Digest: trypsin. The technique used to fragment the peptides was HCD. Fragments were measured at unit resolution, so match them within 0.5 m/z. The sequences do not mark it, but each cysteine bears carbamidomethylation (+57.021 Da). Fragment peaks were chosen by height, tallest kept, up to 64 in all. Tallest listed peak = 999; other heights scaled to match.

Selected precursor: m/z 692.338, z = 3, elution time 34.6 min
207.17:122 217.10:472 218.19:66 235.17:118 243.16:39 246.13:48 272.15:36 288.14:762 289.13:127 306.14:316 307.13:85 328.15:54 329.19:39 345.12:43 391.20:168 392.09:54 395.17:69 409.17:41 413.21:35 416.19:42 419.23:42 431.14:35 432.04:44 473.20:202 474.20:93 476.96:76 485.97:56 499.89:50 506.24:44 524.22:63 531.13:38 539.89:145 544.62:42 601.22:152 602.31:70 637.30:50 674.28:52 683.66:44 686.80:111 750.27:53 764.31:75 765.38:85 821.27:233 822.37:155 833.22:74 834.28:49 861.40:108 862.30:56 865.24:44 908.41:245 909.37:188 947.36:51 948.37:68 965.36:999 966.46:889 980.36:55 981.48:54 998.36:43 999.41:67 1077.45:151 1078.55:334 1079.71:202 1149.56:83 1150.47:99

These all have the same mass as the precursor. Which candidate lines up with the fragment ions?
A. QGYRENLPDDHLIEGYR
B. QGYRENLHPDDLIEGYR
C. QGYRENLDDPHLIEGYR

Answer: B
b and y ions matched: 6 for A, 11 for B and 6 for C.

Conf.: confident
Annotated peaks: 1077.45 -> y_9; 861.40 -> b_7; 395.17 -> y_3; 524.22 -> y_4; 862.30 -> b_7 M+1; 750.27 -> y_6; 499.89 -> b_8++; 637.30 -> y_5; 506.24 -> y_4-H2O; 998.36 -> b_8